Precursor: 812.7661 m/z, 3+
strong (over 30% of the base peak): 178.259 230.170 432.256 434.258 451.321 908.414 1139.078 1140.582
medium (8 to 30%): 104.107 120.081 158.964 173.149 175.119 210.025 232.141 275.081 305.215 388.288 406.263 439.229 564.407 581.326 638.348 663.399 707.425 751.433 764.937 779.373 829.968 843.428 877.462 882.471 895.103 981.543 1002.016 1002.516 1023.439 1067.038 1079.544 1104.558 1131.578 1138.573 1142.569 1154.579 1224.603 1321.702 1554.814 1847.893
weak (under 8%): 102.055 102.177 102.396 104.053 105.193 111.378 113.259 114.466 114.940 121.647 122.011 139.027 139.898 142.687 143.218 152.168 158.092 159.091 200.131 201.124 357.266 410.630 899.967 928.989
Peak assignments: 102.06 is immonium E, 104.05 is immonium M, 120.08 is immonium F, 158.09 is y1-NH3, 175.12 is y1, 232.14 is y2, 305.22 is intact tag, 406.26 is a1, 432.26 is y4, 434.26 is b1, 581.33 is b2, 638.35 is b3, 707.43 is b7(2+), 751.43 is b4, 764.94 is b8(2+), 779.37 is y7, 843.43 is y12(2+), 882.47 is b5, 899.97 is y13(2+), 908.41 is y8, 981.54 is b6, 1002.02 is y15(2+), 1002.52 is y15(2+) isotope, 1023.44 is y9, 1131.58 is b15(2+), 1554.81 is y11
Peptide candidates:
  [TMTpro]-EFGIMVK[TMTpro]DEMTDVTGR	99%
Molecular formula: C93[13C]14H176N22[15N]4O33S2; Monoisotopic mass: 2435.2686 Da; Precursor mass error: +3.2 ppm; Intensity explained: 39%; Backbone bonds with an ion: 12 of 15; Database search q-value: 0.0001; From protein: Protein argonaute-2 (Ago2, Q8CJG0); Residues: 397-412; Neutral mass: 2435.276 Da

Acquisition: Sample organism: Mus musculus. Sample conditions: material: heart. Peptides were produced with trypsin as the protease. How were the spectra acquired? On Orbitrap Fusion Lumos, using HCD.